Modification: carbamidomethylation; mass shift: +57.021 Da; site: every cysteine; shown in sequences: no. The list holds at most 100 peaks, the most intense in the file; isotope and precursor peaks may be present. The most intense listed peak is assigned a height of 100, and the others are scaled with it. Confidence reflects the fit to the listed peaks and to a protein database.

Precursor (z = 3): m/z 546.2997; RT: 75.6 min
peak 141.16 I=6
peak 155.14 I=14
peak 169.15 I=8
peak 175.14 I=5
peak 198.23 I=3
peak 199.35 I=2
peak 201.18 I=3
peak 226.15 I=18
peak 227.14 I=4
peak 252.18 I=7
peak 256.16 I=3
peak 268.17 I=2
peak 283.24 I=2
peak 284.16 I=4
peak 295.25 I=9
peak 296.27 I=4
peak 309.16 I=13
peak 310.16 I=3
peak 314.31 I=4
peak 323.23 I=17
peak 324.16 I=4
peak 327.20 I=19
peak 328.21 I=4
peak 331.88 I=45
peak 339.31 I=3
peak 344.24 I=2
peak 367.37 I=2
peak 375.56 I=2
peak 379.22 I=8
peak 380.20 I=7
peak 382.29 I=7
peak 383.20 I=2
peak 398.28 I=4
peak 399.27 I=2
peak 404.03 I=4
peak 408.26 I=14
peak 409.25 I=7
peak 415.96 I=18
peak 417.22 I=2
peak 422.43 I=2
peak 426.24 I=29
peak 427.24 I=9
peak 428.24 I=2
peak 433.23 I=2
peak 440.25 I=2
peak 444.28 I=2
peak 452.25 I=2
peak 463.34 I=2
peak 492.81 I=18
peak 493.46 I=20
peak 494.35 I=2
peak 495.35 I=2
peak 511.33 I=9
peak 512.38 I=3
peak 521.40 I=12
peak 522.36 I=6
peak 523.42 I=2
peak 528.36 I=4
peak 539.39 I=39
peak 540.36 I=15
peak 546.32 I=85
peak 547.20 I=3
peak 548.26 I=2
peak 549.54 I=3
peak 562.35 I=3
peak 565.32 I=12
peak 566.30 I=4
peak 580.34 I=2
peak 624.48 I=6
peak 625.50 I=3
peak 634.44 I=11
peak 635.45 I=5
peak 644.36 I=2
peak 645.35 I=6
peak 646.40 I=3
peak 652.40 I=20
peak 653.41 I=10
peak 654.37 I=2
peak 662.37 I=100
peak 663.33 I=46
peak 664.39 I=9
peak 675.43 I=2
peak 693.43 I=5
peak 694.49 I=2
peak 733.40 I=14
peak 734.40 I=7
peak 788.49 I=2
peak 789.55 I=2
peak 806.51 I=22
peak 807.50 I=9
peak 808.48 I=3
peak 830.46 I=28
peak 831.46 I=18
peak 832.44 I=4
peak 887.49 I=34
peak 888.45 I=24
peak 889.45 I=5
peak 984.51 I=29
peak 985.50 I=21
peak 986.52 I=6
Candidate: PQTVILPGPAPWGFR at M+1 (prob. 75%)
Peak assignments:
y1 +R	175.14
y3 +GF	379.22
y4 +W	565.32
y5 +P	662.37
y5++	331.88
y6 +A	733.40
y7 +P	830.46
y7++	415.96
y8 +G	887.49
y8++	444.28
y9 +P	984.51
y9++	492.81
b2 +PQ	226.15
b3 +T	327.20
b4 +V	426.24
b5 +I	539.39
b6 +L	652.40
b8 +PG	806.51
y5-H2O	644.36
y5-NH3	645.35
b3-H2O	309.16
b4-H2O	408.26
b5-H2O	521.40
b6-H2O	634.44
b8-H2O	788.49
a2	198.23
a5	511.33
b4 iso1	427.24
b5 iso1	540.36
y4 iso1	566.30
y5-NH3 iso1	646.40
b6 iso1	653.41
y5 iso1	663.33
y6 iso1	734.40
b8 iso1	807.50
y7 iso1	831.46
y8 iso1	888.45
y9 iso1	985.50

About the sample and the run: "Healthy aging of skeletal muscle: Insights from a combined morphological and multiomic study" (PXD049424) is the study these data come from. The sample analysed here came from Homo sapiens. The sample: material: skeletal muscle biopsy; clinical group: healthy (no neuromuscular disorder); extract: whole tissue protein lysate, tryptic digest. The enzyme used for digestion was trypsin. Recorded with HCD fragmentation (instrument: Orbitrap Fusion Lumos). MS2 resolution: low (0.5 m/z tolerance).